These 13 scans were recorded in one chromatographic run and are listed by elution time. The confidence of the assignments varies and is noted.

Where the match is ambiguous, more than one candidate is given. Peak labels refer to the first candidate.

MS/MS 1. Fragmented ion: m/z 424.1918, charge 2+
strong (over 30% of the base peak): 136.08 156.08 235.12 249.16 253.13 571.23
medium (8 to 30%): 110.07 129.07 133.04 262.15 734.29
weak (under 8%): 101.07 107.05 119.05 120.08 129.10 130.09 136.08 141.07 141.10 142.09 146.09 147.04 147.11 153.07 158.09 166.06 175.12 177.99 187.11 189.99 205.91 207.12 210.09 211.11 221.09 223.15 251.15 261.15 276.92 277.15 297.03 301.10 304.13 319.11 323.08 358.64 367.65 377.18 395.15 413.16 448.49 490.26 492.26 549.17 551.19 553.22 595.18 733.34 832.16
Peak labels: 110.07 is H immonium; 133.04 is C(cam) immonium; 136.08 is Y immonium; 156.08 is y1; 221.09 is YG internal; 235.12 is y2-H2O; 249.16 is a2; 253.13 is y2; 277.15 is b2; 301.10 is GTC[Carbamidomethyl]-H2O internal; 319.11 is GTC[Carbamidomethyl] internal; 358.64 is y6-H2O^2; 367.65 is y6^2; 395.15 is y3-H2O; 413.16 is y3; 553.22 is y5-H2O; 571.23 is y5; 734.29 is y6
Rank 1: LYGTC[Carbamidomethyl]PH
Confidence: 0.95
Alternatives: -
Chemical formula: C37H54N10O11S
Matched intensity: 79%
Precursor neutral mass: 846.369 Da

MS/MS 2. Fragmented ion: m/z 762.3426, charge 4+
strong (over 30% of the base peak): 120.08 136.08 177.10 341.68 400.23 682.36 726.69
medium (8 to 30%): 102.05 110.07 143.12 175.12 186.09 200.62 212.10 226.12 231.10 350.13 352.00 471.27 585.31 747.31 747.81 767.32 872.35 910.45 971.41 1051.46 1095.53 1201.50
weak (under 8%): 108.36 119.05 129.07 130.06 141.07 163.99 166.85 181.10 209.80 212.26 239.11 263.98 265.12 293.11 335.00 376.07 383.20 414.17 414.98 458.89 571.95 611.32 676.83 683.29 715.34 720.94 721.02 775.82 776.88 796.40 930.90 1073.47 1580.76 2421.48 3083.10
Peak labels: 102.05 is E immonium; 110.07 is H immonium; 120.08 is F immonium; 129.07 is AG internal; 136.08 is Y immonium; 175.12 is y1; 177.10 is a2; 186.09 is AN internal; 200.62 is y3^2; 212.10 is NP internal; 226.12 is PQ internal; 231.10 is ET internal; 239.11 is TH internal; 265.12 is EY-CO internal; 293.11 is EY internal; 341.68 is y6^2; 350.13 is YEG internal; 383.20 is y3-NH3; 400.23 is y3; 471.27 is y4; 585.31 is y5; 682.36 is y6; 747.31 is b14^2; 747.81 is b14^2 iso1; 775.82 is b15^2; 776.88 is y16^2; 796.40 is y7; 872.35 is b9; 910.45 is y8; 971.41 is b10; 1095.53 is y11; 1201.50 is b12
Rank 1: GFGGETHADVTEYEGLESAGGANNPNAPQR via the M+1 peak
Confidence: 0.90
Alternatives: -
Chemical formula: C127H189N39O49
Matched intensity: 73%
Precursor neutral mass: 3045.341 Da (M+1 peak)

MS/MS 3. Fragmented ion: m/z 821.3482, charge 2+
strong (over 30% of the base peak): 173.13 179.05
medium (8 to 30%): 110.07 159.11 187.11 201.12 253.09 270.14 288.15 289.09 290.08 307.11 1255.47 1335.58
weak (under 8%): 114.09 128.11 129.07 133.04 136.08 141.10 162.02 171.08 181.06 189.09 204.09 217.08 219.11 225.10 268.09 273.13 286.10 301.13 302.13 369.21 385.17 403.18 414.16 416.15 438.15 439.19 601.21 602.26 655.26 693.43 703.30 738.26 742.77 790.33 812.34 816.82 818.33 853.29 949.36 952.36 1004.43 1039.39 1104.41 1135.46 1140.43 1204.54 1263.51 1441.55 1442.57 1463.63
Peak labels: 110.07 is H immonium; 133.04 is C(cam) immonium; 136.08 is Y immonium; 159.11 is SV-CO internal; 171.08 is TS-H2O internal; 173.13 is a2; 179.05 is y1; 187.11 is SV internal; 189.09 is TS internal; 201.12 is b2; 217.08 is DT internal; 225.10 is DH-CO internal; 253.09 is DH internal; 270.14 is b3-H2O; 273.13 is HY-CO internal; 288.15 is b3; 289.09 is y2-H2O; 290.08 is y2-NH3; 301.13 is HY internal; 302.13 is SVD internal; 307.11 is y2; 369.21 is b4-H2O; 403.18 is SVDT internal; 416.15 is DHY internal; 438.15 is y3; 439.19 is SVDH internal; 601.21 is y4; 738.26 is y5; 812.34 is precursor-H2O^2; 853.29 is y6; 952.36 is y7; 1039.39 is y8; 1140.43 is y9; 1204.54 is b11; 1255.47 is y10; 1335.58 is b12; 1441.55 is y12; 1463.63 is b13
Rank 1: SISVDTSVDHYMQC[Carbamidomethyl]
Confidence: 0.99
Alternatives: -
Chemical formula: C67H104N18O26S2
Matched intensity: 87%
Precursor neutral mass: 1640.682 Da

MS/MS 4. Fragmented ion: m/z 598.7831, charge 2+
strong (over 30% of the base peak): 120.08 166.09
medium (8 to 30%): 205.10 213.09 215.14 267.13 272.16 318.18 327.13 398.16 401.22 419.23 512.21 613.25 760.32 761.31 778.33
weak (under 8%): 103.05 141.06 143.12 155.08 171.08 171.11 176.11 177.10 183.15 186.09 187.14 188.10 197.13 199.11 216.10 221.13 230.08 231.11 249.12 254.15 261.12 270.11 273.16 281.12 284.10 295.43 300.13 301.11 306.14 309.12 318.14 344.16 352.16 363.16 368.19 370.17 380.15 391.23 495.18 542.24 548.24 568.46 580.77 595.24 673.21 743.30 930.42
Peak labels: 120.08 is F immonium; 143.12 is GL-CO internal; 166.09 is y1; 171.11 is GL internal; 177.10 is a2; 186.09 is AN internal; 187.14 is LT-CO internal; 188.10 is NT-CO internal; 197.13 is LT-H2O internal; 199.11 is TP internal; 205.10 is b2; 213.09 is PD internal; 215.14 is LT internal; 216.10 is NT internal; 230.08 is DGG internal; 249.12 is y2-H2O; 254.15 is GLT-H2O internal; 267.13 is y2; 270.11 is PDG internal; 272.16 is GLT internal; 300.13 is GGAN internal; 301.11 is DGGA internal; 318.18 is b3; 327.13 is PDGG internal; 344.16 is GANT internal; 363.16 is y3-H2O; 391.23 is a4; 398.16 is PDGGA internal; 401.22 is b4-H2O; 419.23 is b4; 512.21 is PDGGAN internal; 548.24 is y6-H2O; 760.32 is y8-H2O; 761.31 is y8-NH3; 778.33 is y8; 930.42 is b10
Rank 1: FGLTPDGGANTF
Confidence: 0.75
Alternatives: -
Precursor neutral mass: 1195.552 Da

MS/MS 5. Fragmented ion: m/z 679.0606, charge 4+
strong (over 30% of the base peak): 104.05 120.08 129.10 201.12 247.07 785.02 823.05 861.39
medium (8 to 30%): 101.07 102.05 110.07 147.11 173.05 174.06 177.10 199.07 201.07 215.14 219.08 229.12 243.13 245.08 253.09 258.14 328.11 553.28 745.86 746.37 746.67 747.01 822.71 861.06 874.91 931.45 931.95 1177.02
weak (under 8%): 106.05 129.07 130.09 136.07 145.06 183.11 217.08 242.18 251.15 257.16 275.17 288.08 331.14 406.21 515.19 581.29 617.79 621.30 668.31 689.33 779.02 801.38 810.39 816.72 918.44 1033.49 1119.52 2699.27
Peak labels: 101.07 is Q immonium; 102.05 is E immonium; 104.05 is M immonium; 110.07 is H immonium; 120.08 is F immonium; 129.10 is y1-H2O; 130.09 is y1-NH3; 145.06 is DG-CO internal; 147.11 is y1; 173.05 is DG internal; 199.07 is ES-H2O internal; 201.12 is DI-CO internal; 215.14 is LE-CO internal; 217.08 is ES internal; 219.08 is a2; 229.12 is DI internal; 242.18 is LK internal; 243.13 is LE internal; 247.07 is b2; 251.15 is HI internal; 253.09 is DH internal; 257.16 is y2-H2O; 258.14 is y2-NH3; 275.17 is y2; 288.08 is DGD internal; 406.21 is y3; 553.28 is y4; 581.29 is y9^2; 621.30 is y15^3; 668.31 is y5; 689.33 is y17^3; 745.86 is y12^2; 746.37 is y12^2 iso1; 746.67 is y19^3; 747.01 is y19^3 iso1; 785.02 is y20^3; 801.38 is y13-H2O^2; 810.39 is y13^2; 822.71 is y21^3; 823.05 is y21^3 iso1; 861.06 is y22^3; 861.39 is y22^3 iso1; 874.91 is y14^2; 918.44 is y7; 931.45 is y15^2; 931.95 is y15^2 iso1; 1033.49 is y17^2; 1119.52 is y19^2; 1177.02 is y20^2
Rank 1: MDIDGDGFLEESELKDHIDFMQK via the M+1 peak
Confidence: 0.99
Alternatives: -
Chemical formula: C117H178N28O42S2
Matched intensity: 88%
Precursor neutral mass: 2712.213 Da (M+1 peak)

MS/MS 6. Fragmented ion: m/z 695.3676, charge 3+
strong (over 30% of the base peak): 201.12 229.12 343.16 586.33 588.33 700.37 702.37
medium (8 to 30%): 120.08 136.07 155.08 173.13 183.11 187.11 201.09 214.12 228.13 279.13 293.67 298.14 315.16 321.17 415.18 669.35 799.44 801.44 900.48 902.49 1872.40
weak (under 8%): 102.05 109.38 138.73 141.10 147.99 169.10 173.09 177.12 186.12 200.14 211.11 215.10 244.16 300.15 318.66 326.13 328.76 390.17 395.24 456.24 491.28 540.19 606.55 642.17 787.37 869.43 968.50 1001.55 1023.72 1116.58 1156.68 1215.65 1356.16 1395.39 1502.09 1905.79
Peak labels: 102.05 is E immonium; 155.08 is PG internal; 173.09 is AE-CO internal; 186.12 is NV-CO internal; 187.11 is VD-CO internal; 200.14 is LN-CO internal; 201.09 is AE internal; 201.12 is a2; 211.11 is b2-H2O; 214.12 is NV internal; 215.10 is VD internal; 228.13 is LN internal; 229.12 is b2; 293.67 is y6^2; 300.15 is VAE internal; 315.16 is a3; 326.13 is b3-NH3; 343.16 is b3; 415.18 is AEVD internal; 456.24 is b4; 491.28 is y10-H2O^2; 586.33 is y6; 669.35 is b6; 700.37 is y7; 799.44 is y8; 869.43 is b8; 900.48 is y9; 968.50 is b9
Rank 1: DLNINVAEVDVTVNPGLSGR via the M+2 peak
Confidence: 0.99
Alternatives: -
Chemical formula: C88H148N26O32
Matched intensity: 55%
Precursor neutral mass: 2083.081 Da (M+2 peak)

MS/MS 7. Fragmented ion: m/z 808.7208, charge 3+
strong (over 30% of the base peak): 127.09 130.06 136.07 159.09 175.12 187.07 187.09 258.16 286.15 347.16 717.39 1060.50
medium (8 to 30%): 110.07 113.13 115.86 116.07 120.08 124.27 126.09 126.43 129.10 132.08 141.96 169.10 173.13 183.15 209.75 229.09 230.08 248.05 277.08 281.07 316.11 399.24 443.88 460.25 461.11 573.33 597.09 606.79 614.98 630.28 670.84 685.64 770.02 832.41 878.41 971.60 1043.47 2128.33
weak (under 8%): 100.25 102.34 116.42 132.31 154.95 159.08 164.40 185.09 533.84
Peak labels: 136.07 is Y immonium; 159.08 is GE-CO internal; 159.09 is W immonium; 175.12 is y1; 187.07 is GE internal; 229.09 is NN internal; 230.08 is ND internal; 258.16 is a2; 286.15 is b2; 316.11 is GEE internal; 347.16 is y3; 399.24 is b3; 460.25 is y4; 573.33 is y5; 717.39 is y7; 832.41 is y8; 1043.47 is y10-NH3; 1060.50 is y10
Rank 1: VWIGEEYWTTVNNDGSLLGDR
Confidence: 0.90
Alternatives: -
Chemical formula: C108H158N28O36
Matched intensity: 56%
Precursor neutral mass: 2423.141 Da

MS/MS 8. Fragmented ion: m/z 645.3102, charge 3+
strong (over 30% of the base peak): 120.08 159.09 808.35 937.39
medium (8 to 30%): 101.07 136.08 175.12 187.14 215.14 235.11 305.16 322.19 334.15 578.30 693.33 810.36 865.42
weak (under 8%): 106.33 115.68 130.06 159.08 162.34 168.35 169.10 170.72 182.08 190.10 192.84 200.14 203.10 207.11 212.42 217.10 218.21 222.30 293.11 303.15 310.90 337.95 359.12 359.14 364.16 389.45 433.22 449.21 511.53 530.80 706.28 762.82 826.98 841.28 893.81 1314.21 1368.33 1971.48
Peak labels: 101.07 is Q immonium; 120.08 is F immonium; 159.09 is W immonium; 175.12 is y1; 187.14 is LT-CO internal; 203.10 is TT internal; 207.11 is a2; 215.14 is LT internal; 217.10 is b2-H2O; 235.11 is b2; 305.16 is y2-NH3; 322.19 is y2; 334.15 is FW internal; 359.12 is DDQ internal; 364.16 is b3-H2O; 433.22 is y3-NH3; 578.30 is y4; 693.33 is y5; 808.35 is y6; 865.42 is b7-H2O; 937.39 is y7
Rank 1: FSFWLTTIEDDQQFR via the M+1 peak
Confidence: 0.99
Alternatives: -
Chemical formula: C90H125N21O27
Matched intensity: 63%
Precursor neutral mass: 1932.909 Da (M+1 peak)

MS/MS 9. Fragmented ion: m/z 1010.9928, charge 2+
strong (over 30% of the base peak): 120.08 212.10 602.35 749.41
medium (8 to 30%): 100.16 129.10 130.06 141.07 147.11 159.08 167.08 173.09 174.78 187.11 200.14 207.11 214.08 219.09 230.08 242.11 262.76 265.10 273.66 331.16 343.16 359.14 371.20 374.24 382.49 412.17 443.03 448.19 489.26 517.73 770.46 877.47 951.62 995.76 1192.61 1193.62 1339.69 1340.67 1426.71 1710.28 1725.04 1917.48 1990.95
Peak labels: 120.08 is F immonium; 129.10 is y1-H2O; 141.07 is b2-H2O; 147.11 is y1; 159.08 is b2; 173.09 is AT internal; 212.10 is b3-H2O; 230.08 is DN internal; 331.16 is b4; 343.16 is DVQ internal; 374.24 is y3; 489.26 is y4; 602.35 is y5; 749.41 is y6; 877.47 is y7; 1192.61 is y10; 1193.62 is y10 iso1; 1339.69 is y11; 1426.71 is y12
Rank 1: ASATN[Deamidated]FSFTDVQFLDNLK via the M+2 peak
Confidence: 0.90
Alternatives: -
Chemical formula: C91H135N21O31
Matched intensity: 56%
Precursor neutral mass: 2019.971 Da (M+2 peak)

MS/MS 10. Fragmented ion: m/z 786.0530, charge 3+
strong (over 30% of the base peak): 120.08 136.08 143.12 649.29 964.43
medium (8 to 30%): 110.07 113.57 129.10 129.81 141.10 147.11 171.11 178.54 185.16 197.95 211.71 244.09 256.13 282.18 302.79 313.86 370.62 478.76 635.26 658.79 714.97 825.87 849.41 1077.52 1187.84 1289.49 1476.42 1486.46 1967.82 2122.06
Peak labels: 129.10 is y1-H2O; 136.08 is Y immonium; 143.12 is a2; 147.11 is y1; 171.11 is b2; 244.09 is NE internal; 256.13 is SPA internal; 282.18 is PAI internal; 635.26 is b6; 649.29 is y5; 849.41 is y7; 964.43 is y8; 1077.52 is y9
Rank 1: GLEN[Deamidated]GYYLSPAILDSINEQMK
Confidence: 0.90
Alternatives: -
Chemical formula: C104H162N24O36S
Matched intensity: 56%
Precursor neutral mass: 2355.137 Da

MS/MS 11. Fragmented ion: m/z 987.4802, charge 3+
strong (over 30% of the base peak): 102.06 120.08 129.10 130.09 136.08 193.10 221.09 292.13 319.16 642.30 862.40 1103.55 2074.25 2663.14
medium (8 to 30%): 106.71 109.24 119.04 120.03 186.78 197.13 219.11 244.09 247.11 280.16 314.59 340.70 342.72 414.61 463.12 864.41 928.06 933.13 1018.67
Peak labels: 102.06 is E immonium; 120.08 is F immonium; 129.10 is y1-H2O; 130.09 is y1-NH3; 136.08 is Y immonium; 193.10 is a2; 219.11 is AF internal; 221.09 is b2; 244.09 is DQ internal; 292.13 is b3; 319.16 is y3; 862.40 is y8; 1103.55 is y11
Rank 1: GYAFAEYLDPSLTDQAIAGLNGMQLGDK via the M+2 peak
Confidence: 0.60
Alternatives: -
Precursor neutral mass: 2959.419 Da (M+2 peak)

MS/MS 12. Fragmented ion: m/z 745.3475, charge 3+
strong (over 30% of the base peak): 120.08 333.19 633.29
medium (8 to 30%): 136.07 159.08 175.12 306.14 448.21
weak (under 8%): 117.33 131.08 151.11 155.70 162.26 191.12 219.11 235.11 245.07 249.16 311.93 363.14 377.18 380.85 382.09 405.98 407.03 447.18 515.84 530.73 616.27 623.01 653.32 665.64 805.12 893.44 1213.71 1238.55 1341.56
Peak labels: 120.08 is F immonium; 131.08 is a2; 136.07 is Y immonium; 159.08 is b2; 175.12 is y1; 191.12 is AF-CO internal; 219.11 is AF internal; 235.11 is AY internal; 245.07 is ED internal; 306.14 is b3; 333.19 is y3; 377.18 is b4; 448.21 is y4; 616.27 is y6-NH3; 633.29 is y6; 653.32 is b6; 893.44 is y8; 1238.55 is y11; 1341.56 is b12
Rank 1: SAFAYLEDVTDEFLGQN[Deamidated]GTR
Confidence: 0.99
Alternatives: -
Chemical formula: C98H144N24O36
Matched intensity: 81%
Precursor neutral mass: 2233.021 Da

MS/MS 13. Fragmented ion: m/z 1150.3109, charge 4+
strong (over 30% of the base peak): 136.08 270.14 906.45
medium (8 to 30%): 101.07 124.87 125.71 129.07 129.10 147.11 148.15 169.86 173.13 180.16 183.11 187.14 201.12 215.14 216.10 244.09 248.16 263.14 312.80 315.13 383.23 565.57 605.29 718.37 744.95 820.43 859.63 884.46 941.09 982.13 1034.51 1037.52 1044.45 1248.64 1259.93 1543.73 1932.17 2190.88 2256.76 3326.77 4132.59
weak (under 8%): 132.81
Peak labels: 101.07 is Q immonium; 129.10 is y1-H2O; 136.08 is Y immonium; 147.11 is y1; 173.13 is a2; 183.11 is b2-H2O; 187.14 is TL-CO internal; 201.12 is b2; 215.14 is TL internal; 216.10 is QS internal; 244.09 is DQ internal; 248.16 is y2; 263.14 is YV internal; 270.14 is b3-H2O; 315.13 is NEA internal; 383.23 is b4-H2O; 605.29 is y5; 718.37 is y6; 906.45 is b8; 1034.51 is y9; 1248.64 is y11
Rank 1: ISSIVDQYENVNHLLNETEEQLMNEAAYVTLQSTINNETK via the M+3 peak
Confidence: 0.55
Alternatives: -
Precursor neutral mass: 4597.214 Da (M+3 peak)

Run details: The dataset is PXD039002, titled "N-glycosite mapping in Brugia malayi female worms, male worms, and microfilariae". In terms of species, the sample is from Brugia malayi. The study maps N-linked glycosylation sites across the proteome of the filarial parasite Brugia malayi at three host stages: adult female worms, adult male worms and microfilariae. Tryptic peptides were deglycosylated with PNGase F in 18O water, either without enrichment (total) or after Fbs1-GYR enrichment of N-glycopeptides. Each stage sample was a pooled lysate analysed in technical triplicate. Conditions of this sample: material: whole worms; time: adult female; treatment: PNGase F deglycosylation in 18O water; extract: total tryptic peptides (no enrichment). The digestion used trypsin. Which instrument and fragmentation? Q Exactive and HCD.